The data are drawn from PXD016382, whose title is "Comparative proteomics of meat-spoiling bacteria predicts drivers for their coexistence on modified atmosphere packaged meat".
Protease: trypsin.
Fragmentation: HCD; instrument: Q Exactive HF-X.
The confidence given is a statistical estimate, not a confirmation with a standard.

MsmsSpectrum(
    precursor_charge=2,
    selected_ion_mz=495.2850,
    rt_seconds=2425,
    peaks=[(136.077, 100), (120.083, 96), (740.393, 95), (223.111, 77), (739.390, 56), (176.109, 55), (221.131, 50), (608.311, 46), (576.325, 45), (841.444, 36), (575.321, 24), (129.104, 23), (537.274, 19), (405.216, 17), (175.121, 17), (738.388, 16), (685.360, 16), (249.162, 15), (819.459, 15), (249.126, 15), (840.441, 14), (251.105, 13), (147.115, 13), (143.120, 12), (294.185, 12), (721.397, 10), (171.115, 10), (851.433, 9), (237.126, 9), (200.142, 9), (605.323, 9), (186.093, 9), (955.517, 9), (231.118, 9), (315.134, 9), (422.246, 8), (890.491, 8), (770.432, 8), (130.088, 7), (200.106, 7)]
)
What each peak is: 129.104 y1-H2O | 130.088 y1-NH3 | 143.120 a2 | 147.115 y1 | 171.115 b2 | 605.323 y5 | 819.459 y7 | 890.491 y8
Proposed sequence: VATLESELK (highly likely)
Elemental formula: C43H76N10O16
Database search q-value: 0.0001
From protein: Cell division protein ZapA (zapA, A0AB35FY15)
Protein positions: 82-90
Order not fixed by the main ion series: T3-L4, E5-L8